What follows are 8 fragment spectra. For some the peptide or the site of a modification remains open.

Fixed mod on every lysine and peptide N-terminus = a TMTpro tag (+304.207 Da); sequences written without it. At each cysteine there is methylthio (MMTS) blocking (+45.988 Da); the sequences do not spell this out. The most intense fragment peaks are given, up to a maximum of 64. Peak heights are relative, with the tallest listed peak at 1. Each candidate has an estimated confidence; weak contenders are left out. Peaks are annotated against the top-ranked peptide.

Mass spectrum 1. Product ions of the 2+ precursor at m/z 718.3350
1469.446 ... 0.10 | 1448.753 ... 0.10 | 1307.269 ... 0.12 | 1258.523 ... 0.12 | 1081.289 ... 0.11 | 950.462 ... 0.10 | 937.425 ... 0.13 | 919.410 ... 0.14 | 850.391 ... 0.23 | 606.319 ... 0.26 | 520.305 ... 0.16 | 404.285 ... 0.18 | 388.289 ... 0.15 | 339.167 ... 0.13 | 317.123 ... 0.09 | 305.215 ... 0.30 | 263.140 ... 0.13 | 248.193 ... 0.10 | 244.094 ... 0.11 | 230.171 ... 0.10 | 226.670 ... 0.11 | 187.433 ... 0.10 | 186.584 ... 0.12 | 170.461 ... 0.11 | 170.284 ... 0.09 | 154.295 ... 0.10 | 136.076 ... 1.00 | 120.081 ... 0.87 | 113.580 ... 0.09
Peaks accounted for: b2 (606.32) | b4 (850.39) | b5 (937.43) | b5-H2O (919.41) | immonium F (120.08) | immonium Y (136.08) | tag ion (305.22)
Suggested sequence: WDEDSFYGL
ID confidence: tentative, 55%
Could also be: n/a

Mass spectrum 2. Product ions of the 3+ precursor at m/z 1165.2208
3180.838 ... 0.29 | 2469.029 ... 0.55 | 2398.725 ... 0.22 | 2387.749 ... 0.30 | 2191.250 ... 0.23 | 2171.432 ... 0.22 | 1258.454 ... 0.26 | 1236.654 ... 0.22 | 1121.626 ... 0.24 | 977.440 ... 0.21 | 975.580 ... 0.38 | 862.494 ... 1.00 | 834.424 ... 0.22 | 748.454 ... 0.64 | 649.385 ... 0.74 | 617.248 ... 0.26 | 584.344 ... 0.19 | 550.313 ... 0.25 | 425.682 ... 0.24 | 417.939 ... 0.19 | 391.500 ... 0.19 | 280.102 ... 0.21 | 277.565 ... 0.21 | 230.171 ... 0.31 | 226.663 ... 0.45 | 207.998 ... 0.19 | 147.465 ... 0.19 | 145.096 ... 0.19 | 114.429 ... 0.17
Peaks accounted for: y7 (1121.63) | y8 (1236.65) | b3 (550.31) | b4 (649.39) | b5 (748.45) | b6 (862.49) | b7 (975.58)
Suggested sequence: STGVVNIPAAECLDEYEDDEAGQKER selected as M+1
ID confidence: good, 90%
Could also be: n/a
Calculated mass: 3491.6682 Da
Intensity explained: 39%
Cleavages seen: 7 of 25
Taxon: Homo sapiens

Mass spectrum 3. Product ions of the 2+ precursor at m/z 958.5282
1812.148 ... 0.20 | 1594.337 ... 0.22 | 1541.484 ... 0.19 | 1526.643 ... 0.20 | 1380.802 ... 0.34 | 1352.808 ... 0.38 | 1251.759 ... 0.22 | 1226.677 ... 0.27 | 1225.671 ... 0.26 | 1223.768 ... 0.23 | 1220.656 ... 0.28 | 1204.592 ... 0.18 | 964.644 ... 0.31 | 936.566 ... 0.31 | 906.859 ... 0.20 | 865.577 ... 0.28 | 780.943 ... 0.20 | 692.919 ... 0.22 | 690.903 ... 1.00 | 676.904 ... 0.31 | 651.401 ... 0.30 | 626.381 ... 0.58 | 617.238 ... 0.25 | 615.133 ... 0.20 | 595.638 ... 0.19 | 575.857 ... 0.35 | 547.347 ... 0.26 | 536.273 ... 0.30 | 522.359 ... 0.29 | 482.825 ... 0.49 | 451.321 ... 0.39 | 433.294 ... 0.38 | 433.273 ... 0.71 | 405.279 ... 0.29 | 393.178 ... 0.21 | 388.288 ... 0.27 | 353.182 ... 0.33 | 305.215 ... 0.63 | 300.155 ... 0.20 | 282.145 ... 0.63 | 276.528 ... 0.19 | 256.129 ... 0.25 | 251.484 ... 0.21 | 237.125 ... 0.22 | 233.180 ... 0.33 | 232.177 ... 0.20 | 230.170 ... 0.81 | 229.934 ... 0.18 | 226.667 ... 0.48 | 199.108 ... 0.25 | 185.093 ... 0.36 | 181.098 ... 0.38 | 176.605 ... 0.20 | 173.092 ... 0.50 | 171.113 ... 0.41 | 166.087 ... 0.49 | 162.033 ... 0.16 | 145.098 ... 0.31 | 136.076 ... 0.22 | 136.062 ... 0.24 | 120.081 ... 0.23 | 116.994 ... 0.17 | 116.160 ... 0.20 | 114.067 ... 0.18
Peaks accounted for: y1 (166.09) | y2 (237.13) | y5 (536.27) | b1 (433.27) | b2 (865.58) | b3 (964.64) | b6 (1251.76) | b6++ (626.38) | b7 (1380.80) | b7++ (690.90) | b9-H2O++ (780.94) | a1 (405.28) | a6 (1223.77) | a7 (1352.81) | PTT-H2O internal (282.15) | PTT internal (300.16) | immonium F (120.08) | tag ion (305.22)
Suggested sequence: QKVEGTEPTTAF
ID confidence: firm, 99%
Could also be: n/a
Calculated mass: 1915.0548 Da
Mass error: -6.8 ppm
Intensity explained: 36%
Cleavages seen: 7 of 11
Taxon: Homo sapiens

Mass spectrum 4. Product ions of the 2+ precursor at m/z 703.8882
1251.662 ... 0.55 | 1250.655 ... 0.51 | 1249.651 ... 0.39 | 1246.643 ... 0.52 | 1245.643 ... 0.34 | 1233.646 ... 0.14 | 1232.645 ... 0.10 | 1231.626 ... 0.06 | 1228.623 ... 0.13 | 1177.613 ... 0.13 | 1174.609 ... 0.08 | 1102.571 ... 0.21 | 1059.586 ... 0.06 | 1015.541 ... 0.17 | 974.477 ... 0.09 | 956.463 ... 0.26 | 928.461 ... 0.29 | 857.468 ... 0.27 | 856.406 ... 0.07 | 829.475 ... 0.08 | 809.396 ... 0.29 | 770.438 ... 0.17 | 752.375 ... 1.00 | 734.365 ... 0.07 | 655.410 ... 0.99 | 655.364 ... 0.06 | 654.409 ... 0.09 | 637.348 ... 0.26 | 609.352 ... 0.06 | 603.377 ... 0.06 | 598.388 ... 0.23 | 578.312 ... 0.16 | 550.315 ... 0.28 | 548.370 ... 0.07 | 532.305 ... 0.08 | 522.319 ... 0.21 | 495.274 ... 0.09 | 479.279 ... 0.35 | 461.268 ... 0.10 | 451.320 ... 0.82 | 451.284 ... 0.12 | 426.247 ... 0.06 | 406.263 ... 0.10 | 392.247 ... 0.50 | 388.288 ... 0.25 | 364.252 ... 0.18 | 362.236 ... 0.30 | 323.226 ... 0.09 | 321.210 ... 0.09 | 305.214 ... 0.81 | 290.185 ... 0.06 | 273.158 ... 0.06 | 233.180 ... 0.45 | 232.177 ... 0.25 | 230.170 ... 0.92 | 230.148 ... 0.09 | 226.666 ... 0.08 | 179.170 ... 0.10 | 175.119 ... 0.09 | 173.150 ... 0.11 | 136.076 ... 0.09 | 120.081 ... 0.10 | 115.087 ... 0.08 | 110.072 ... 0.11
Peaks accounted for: y1 (451.32) | y2 (598.39) | y3 (655.41) | y4 (770.44) | y5 (857.47) | y7 (1015.54) | b1 (392.25) | b2 (479.28) | b3 (550.32) | b4 (637.35) | b5 (752.38) | b6 (809.40) | b7 (956.46) | b2-H2O (461.27) | b3-H2O (532.31) | b5-H2O (734.37) | a1 (364.25) | a2 (451.28) | a3 (522.32) | a4 (609.35) | immonium F (120.08) | tag ion (305.21)
Suggested sequence: SSASDGFK
ID confidence: firm, 99%
Could also be: n/a
Calculated mass: 1405.7698 Da
Mass error: -5.7 ppm
Intensity explained: 49%
Cleavages seen: 7 of 7
Taxon: Homo sapiens

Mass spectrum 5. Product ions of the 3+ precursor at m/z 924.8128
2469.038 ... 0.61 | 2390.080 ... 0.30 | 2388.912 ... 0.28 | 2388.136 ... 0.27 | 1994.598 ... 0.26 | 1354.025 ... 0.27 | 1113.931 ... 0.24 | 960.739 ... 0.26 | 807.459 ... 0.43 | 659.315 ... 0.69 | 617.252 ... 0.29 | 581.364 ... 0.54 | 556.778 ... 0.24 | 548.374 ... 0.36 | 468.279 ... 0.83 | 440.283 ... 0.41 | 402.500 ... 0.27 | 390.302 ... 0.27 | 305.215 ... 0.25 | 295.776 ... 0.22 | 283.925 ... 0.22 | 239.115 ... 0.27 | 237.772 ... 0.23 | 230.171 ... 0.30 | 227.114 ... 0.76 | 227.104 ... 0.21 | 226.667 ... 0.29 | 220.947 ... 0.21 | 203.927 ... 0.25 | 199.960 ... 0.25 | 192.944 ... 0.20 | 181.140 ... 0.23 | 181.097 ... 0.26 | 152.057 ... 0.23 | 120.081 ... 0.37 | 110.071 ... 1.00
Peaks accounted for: y2 (227.11) | y6 (659.32) | b1 (468.28) | b2 (581.36) | b4 (807.46) | a1 (440.28) | immonium H (110.07) | immonium F (120.08) | tag ion (305.22)
Suggested sequence: YLPELMAEKDSLDPSFTHA
ID confidence: good, 90%
Could also be: n/a
Calculated mass: 2771.4337 Da
Mass error: -6.2 ppm
Intensity explained: 42%
Cleavages seen: 5 of 18

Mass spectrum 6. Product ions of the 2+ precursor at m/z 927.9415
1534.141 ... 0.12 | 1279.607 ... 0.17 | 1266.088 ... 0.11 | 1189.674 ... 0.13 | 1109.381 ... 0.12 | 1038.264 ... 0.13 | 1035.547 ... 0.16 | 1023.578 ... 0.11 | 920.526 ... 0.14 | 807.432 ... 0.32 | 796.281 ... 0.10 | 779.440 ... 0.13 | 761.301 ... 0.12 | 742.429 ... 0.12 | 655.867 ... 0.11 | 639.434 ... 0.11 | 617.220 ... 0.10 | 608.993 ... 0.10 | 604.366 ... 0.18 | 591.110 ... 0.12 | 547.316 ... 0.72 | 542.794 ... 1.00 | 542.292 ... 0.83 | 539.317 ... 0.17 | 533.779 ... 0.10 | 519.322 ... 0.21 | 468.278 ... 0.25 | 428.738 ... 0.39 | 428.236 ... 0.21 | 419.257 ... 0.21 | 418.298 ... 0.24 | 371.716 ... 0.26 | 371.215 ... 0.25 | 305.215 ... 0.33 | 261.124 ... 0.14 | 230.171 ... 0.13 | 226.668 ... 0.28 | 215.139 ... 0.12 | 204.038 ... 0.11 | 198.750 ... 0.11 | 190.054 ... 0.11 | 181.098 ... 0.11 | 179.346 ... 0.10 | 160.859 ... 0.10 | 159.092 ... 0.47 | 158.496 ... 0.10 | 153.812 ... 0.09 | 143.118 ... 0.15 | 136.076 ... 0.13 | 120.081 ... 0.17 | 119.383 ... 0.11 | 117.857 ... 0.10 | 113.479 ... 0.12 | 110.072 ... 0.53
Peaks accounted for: b1 (419.26) | b2 (547.32) | b4 (807.43) | b5 (920.53) | b6 (1035.55) | b8 (1279.61) | a2 (519.32) | a4 (779.44) | immonium Y (136.08) | immonium W (159.09) | tag ion (305.22)
Suggested sequence: NQPYIDDEWSGLN
ID confidence: firm, 99%
Could also be: n/a
Calculated mass: 1853.8756 Da
Mass error: -3.9 ppm
Intensity explained: 27%
Cleavages seen: 6 of 12
Taxon: Homo sapiens

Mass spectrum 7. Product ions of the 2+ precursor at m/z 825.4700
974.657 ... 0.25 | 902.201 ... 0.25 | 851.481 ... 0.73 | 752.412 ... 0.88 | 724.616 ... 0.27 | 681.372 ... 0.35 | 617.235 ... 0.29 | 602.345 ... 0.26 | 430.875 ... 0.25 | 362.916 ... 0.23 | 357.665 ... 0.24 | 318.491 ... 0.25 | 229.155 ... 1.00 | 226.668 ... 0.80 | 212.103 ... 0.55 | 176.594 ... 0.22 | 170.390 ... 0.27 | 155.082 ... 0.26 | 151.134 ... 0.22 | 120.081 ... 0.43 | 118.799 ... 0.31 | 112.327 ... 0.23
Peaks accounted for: y2 (229.16) | b4 (681.37) | b5 (752.41) | b6 (851.48) | immonium F (120.08)
Suggested sequence: TSTSAVPNLFVPL
ID confidence: good, 85%
Could also be: n/a
Calculated mass: 1648.9361 Da
Mass error: -6.4 ppm
Intensity explained: 40%
Cleavages seen: 4 of 12
Taxon: Homo sapiens

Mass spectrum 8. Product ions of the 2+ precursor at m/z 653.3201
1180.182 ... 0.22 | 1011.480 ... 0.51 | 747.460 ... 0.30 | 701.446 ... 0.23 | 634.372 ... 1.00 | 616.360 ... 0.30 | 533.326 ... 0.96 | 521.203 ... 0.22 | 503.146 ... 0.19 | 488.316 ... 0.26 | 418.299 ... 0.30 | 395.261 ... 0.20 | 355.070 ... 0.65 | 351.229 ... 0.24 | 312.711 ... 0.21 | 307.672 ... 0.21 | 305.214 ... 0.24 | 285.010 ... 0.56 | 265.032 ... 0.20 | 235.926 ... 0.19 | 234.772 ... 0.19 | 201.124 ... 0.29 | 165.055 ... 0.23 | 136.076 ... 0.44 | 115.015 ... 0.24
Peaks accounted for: b1 (418.30) | b2 (533.33) | b3 (634.37) | b4 (747.46) | b6 (1011.48) | b3-H2O (616.36) | CD internal (265.03) | immonium Y (136.08) | tag ion (305.21)
Suggested sequence: LDTLCDLY
ID confidence: firm, 98%
Could also be: n/a
Calculated mass: 1304.6317 Da
Mass error: -4.6 ppm
Intensity explained: 50%
Cleavages seen: 5 of 7

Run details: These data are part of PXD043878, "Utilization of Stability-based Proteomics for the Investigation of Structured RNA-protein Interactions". The sample was taken from Homo sapiens. Sample details: strain: LNCaP; material: nuclear lysate. Protease for the digest: trypsin. Instrument: Orbitrap Exploris 480 (fragmentation by HCD).